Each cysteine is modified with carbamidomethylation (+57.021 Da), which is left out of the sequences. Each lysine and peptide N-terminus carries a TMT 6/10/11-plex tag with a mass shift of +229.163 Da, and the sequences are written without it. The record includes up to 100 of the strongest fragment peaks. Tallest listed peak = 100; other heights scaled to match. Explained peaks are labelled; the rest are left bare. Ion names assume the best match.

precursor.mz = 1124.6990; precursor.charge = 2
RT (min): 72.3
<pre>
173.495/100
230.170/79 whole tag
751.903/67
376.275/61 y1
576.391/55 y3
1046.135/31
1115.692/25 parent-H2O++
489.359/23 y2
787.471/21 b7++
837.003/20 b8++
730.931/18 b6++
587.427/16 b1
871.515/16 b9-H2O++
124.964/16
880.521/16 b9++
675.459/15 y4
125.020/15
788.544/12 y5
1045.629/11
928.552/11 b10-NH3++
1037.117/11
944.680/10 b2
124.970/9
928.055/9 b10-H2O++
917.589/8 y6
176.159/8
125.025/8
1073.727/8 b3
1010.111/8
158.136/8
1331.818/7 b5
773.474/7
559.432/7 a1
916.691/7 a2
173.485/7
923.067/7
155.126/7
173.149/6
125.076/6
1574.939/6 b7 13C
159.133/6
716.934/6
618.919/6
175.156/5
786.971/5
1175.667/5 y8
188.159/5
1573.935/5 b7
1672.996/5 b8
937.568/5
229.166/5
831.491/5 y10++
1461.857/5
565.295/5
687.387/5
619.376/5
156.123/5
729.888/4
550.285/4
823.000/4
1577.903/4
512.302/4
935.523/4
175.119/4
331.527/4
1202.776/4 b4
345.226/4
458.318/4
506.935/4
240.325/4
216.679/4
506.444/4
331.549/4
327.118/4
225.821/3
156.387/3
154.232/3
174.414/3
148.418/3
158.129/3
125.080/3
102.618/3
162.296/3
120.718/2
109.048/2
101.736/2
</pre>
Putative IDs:
#1 KKEEEELVSLK - confident, 99%
Formula: C90[13C]16H182N18[15N]4O29; Error: -1.2 ppm; Explained intensity: 49%; Backbone bonds with an ion: 10 of 10; Protein's organism: Sus scrofa; Neutral mass: 2247.383 Da; Order not shown by the fragments: none

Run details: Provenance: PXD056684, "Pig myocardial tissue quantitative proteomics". The sample was prepared from Sus scrofa domesticus. The proteins had been digested by trypsin. Spectra were acquired by HCD fragmentation; the instrument was Orbitrap Fusion.